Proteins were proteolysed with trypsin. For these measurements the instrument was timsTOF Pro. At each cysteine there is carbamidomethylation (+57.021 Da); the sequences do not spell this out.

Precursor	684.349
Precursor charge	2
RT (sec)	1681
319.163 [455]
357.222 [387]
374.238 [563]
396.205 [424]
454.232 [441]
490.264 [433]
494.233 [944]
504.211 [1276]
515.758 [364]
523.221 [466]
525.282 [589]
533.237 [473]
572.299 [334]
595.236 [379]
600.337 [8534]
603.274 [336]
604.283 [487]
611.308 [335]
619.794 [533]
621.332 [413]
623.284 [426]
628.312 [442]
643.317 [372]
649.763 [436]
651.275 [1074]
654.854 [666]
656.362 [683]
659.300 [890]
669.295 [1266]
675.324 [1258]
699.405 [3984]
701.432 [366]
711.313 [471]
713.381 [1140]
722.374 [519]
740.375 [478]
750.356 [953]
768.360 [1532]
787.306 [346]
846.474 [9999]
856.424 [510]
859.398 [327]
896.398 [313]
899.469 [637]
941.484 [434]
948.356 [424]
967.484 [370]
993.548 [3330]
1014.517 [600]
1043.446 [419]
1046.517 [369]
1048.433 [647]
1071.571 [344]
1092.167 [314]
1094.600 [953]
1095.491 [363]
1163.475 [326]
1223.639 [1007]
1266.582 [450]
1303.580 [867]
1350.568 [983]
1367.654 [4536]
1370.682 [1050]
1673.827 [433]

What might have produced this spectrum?
GSETFFVPEQVK (very strong)

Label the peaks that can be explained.
374.238 -> y3 | 454.232 -> internal VPEQ | 504.211 -> b5-H2O | 600.337 -> y5 | 651.275 -> b6-H2O | 669.295 -> b6 | 699.405 -> y6 | 750.356 -> b7-H2O | 768.360 -> b7 | 846.474 -> y7 | 993.548 -> y8 | 1094.600 -> y9 | 1223.639 -> y10

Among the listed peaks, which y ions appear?
y3, y5, y6, y7, y8, y9 and y10.

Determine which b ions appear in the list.
b6 and b7.

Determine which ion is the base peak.
The ion y7 gives the peak at m/z 846.474; it corresponds to the last 7 residues (FVPEQVK), charge 1+.